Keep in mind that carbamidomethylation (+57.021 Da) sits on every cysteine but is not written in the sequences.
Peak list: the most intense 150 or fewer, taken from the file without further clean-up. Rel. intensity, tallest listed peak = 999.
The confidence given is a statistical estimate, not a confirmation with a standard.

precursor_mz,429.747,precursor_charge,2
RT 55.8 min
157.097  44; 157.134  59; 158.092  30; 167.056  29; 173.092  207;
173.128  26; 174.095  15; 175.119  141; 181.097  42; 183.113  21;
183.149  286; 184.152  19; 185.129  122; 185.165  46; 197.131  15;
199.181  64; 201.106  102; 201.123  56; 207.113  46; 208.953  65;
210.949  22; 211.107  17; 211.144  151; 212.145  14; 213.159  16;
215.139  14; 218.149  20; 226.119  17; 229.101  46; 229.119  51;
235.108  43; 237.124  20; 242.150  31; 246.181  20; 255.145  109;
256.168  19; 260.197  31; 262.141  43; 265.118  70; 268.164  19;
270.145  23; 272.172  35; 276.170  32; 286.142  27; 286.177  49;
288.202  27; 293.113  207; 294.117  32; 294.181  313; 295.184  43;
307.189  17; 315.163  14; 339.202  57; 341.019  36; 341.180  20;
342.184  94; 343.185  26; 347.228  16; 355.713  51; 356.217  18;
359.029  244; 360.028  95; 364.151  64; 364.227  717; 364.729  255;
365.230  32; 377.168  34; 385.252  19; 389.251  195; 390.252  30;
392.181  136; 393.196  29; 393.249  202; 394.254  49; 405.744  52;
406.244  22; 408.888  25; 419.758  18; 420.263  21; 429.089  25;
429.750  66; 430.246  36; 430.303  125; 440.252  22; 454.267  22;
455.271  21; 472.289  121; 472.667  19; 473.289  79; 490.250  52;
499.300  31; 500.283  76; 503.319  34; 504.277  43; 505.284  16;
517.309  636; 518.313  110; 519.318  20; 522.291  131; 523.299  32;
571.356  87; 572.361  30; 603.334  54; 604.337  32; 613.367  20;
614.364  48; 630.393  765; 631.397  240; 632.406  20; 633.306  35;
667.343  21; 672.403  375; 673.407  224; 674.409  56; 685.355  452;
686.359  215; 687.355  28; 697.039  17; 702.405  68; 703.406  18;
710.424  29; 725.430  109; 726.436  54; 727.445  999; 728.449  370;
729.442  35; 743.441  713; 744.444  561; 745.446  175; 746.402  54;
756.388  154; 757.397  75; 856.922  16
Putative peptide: MPLQTLR - 0.99
Modifications: none; Formula: C37H67N11O10S; Monoisotopic mass: 857.4793 Da; Intensity explained: 39%; Cleavages seen: 6 of 6; Protein match: Small ribosomal subunit protein uS3 (rpsC, O66437); Location: 174-180; Order taken from the database: none
Interpreted peaks: 727.445 = y6, 630.393 = y5, 364.227 = y6++, 517.309 = y4, 728.449 = y6 isotope, 364.729 = y6++ isotope, 631.397 = y5 isotope, 389.251 = y3, 175.119 = y1, 518.313 = y4 isotope, 201.106 = a2, 342.184 = b3, 500.283 = y4-NH3, 429.750 = precursor++, 339.202 = int. PLQ, 355.713 = y6-NH3++, 229.101 = b2, 365.230 = y6++ 2nd isotope, 499.300 = y4-H2O, 390.252 = y3 isotope, 158.092 = y1-NH3, 710.424 = y6-NH3, 288.202 = y2, 343.185 = b3 isotope, 440.252 = int. PLQT, 667.343 = b6-NH3, 613.367 = y5-NH3, 632.406 = y5 2nd isotope, 519.318 = y4 2nd isotope, 356.217 = y6-NH3++ isotope, 307.189 = y5-NH3++
Apparently also in the isolation window: TAYEVFK, charge 2, m/z 429.22; its peaks: 173.092 = b2, 294.181 = y2, 393.249 = y3, 522.291 = y4, 685.355 = y5, 756.388 = y6

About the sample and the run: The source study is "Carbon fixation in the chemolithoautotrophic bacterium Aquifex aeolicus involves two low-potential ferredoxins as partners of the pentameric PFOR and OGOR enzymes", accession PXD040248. Taxonomy: Aquifex aeolicus. Digested with trypsin. Spectra from Q Exactive, fragmentation method HCD.